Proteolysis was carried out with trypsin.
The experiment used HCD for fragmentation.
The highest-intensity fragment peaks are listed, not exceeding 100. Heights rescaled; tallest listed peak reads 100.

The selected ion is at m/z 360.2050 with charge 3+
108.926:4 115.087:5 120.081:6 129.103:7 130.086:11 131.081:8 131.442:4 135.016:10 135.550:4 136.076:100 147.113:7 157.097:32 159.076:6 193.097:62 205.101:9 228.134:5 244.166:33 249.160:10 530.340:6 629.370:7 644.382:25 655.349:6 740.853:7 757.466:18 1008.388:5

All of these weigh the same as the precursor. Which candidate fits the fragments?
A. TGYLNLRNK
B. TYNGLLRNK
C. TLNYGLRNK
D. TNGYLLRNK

Option A.

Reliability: 99%
Annotated peaks: {"129.10": "y1-H2O", "130.09": "y1-NH3", "131.08": "y2^2", "136.08": "immonium Y", "147.11": "y1", "159.08": "b2", "228.13": "int LN", "530.34": "y4", "644.38": "y5", "757.47": "y6"}